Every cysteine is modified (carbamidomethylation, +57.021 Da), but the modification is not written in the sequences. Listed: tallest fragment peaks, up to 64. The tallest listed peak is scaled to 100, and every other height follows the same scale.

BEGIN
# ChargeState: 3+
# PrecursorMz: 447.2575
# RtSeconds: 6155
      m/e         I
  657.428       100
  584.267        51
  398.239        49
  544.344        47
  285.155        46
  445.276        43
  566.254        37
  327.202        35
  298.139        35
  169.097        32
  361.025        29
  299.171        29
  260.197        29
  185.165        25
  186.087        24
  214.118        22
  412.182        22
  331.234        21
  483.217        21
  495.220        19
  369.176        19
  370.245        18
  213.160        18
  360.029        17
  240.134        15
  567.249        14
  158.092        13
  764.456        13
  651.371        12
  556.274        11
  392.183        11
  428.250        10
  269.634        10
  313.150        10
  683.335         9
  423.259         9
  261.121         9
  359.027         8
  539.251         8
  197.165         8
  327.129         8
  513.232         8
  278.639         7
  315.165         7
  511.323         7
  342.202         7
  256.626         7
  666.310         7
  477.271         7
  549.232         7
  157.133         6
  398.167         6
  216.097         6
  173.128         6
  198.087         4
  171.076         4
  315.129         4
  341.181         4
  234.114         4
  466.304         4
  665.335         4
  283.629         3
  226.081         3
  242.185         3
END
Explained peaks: 260.197 [y2 +IK]; 331.234 [y3 +A]; 445.276 [y4 +N]; 544.344 [y5 +V]; 657.428 [y6 +L]; 169.097 [b2 +AP]; 240.134 [b3 +A]; 369.176 [b4 +E]; 483.217 [b5 +N]; 584.267 [b6 +T]; 683.335 [b7 +V]; 242.185 [y2-18]; 428.250 [y4-17]; 566.254 [b6-18]; 666.310 [b7-17]; 341.181 [a4]; 556.274 [a6]; 158.092 [internal NA-28]; 185.165 [internal VL-28]; 186.087 [internal NA]; 198.087 [internal NT-18]; 213.160 [internal VL]; 214.118 [internal VN]; 216.097 [internal NT]; 285.155 [internal VNA]; 298.139 [internal PAE]; 299.171 [internal NAI]; 315.129 [internal AEN]; 315.165 [internal NTV]; 327.202 [internal LVN]; 398.239 [internal LVNA]; 412.182 [internal PAEN]; 513.232 [internal PAENT]
Putative IDs:
* APAENTVLVNAIK [99%]
Elemental formula: C59H102N16O19
Calculated monoisotopic mass: 1338.7507 Da
Intensity explained: 74%
Cleavages seen: 10 of 12
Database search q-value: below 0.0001
Protein match: Polyribonucleotide nucleotidyltransferase (pnp, Q9HV59)
Protein positions: 235-247
Stretches of unproven order: A1-P2, I12-K13

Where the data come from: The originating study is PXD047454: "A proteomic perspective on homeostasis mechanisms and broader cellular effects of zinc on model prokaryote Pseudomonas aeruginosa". The sample was prepared from Pseudomonas aeruginosa PAO1. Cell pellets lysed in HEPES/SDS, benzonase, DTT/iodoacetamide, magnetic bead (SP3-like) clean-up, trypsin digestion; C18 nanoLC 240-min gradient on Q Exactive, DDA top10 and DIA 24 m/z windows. Sample conditions: material: cells; medium: M9 minimal medium; time: 16 h (mid-log phase). The peptides result from digestion with trypsin. The spectra were recorded on Q Exactive.